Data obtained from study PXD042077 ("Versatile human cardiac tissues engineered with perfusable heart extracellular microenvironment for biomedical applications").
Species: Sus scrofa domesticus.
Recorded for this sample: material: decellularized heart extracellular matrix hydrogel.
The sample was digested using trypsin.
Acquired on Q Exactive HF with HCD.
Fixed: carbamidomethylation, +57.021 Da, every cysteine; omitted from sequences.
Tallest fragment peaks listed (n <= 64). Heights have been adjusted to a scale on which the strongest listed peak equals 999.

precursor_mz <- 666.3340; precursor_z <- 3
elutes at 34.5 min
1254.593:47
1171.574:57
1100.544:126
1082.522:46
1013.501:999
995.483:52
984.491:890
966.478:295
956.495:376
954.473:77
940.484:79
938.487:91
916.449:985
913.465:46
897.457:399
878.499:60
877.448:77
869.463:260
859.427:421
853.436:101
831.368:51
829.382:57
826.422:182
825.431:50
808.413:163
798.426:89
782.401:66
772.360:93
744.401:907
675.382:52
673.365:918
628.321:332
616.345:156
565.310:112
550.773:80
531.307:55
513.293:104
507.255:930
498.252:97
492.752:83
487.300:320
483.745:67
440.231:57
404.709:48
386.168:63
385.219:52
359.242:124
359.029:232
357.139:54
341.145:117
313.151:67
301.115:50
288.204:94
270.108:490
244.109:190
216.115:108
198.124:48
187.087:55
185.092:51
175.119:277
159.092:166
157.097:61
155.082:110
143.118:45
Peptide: GWLRDPTASPGDAGEQAIR (very high, 99%)
Elemental formula: C85H133N27O29 | Monoisotopic mass: 1995.9763 Da | Intensity explained: 89% | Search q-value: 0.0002 | Residues whose order the peaks leave open: G1-W2, L3-R4, P6-T7
Annotation:
y1 +R: 175.12
y2 +I: 288.20
y3 +A: 359.24
y4 +Q: 487.30
y5 +E: 616.35
y6 +G: 673.37
y7 +A: 744.40
y8 +D: 859.43
y9 +G: 916.45
y10 +P: 1013.50
y10++: 507.26
y11 +S: 1100.54
y11++: 550.77
y12 +A: 1171.57
y17++: 877.45
b2 +GW: 244.11
b4 +LR: 513.29
b5 +D: 628.32
b7 +PT: 826.42
b8 +A: 897.46
b9 +S: 984.49
b9++: 492.75
y10-H2O: 995.48
y10-H2O++: 498.25
y11-H2O: 1082.52
b7-H2O: 808.41
b7-H2O++: 404.71
b8-H2O++: 440.23
b9-H2O: 966.48
b9-H2O++: 483.75
a2: 216.12
a7: 798.43
a8: 869.46
a9: 956.50
int(PG): 155.08
int(SP-CO): 157.10
int(SP): 185.09
int(PGD): 270.11
int(GDAG): 301.12
int(ASPG): 313.15
int(PGDA): 341.15
int(SPGD): 357.14
int(LRD): 385.22
int(AGEQ): 386.17
imm W: 159.09